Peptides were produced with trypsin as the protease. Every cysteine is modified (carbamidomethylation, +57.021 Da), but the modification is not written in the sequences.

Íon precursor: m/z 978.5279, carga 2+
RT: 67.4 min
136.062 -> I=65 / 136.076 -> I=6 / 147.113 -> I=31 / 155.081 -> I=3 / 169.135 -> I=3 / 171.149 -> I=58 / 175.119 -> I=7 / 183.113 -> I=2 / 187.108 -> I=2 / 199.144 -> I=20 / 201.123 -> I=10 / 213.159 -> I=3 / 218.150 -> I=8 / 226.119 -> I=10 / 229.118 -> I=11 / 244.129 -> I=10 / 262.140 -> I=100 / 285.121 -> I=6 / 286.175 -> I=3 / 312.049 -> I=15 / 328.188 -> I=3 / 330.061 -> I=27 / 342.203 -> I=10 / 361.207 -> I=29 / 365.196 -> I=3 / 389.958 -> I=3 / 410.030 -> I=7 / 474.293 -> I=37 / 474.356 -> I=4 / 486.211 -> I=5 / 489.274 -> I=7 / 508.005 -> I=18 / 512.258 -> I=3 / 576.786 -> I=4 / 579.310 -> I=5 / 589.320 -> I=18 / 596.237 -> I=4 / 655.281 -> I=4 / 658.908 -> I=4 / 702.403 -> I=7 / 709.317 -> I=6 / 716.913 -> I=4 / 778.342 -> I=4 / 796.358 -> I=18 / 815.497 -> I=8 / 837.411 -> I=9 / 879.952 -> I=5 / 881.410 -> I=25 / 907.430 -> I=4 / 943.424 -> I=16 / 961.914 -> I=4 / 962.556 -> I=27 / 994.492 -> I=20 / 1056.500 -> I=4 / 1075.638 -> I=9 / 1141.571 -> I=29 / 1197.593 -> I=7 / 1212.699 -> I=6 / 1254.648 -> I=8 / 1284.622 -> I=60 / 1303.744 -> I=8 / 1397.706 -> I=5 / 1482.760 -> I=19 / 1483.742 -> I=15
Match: VVSGGTENHLFLLDLVDK
ID confidence: very high
Modified residues: none | Theoretical neutral mass: 1955.0364 Da | Mass error: +2.5 ppm | Bond coverage: 12 of 17 | Residues whose order the peaks leave open: G4-N8
Ions assigned: 147.11 is y1 | 262.14 is y2 | 361.21 is y3 | 474.29 is y4 | 589.32 is y5 | 702.40 is y6 | 962.56 is y8 | 1075.64 is y9 | 1212.70 is y10 | 199.14 is b2 | 286.18 is b3 | 881.41 is b9 | 994.49 is b10 | 1141.57 is b11 | 1254.65 is b12 | 1482.76 is b14 | 244.13 is y2-H2O | 171.15 is a2 | 187.11 is int(VS) | 201.12 is int(LD-CO) | 213.16 is int(LV) | 229.12 is int(LD) | 328.19 is int(DLV) | 342.20 is int(LLD) | 365.20 is int(NHL) | 489.27 is int(FLLD)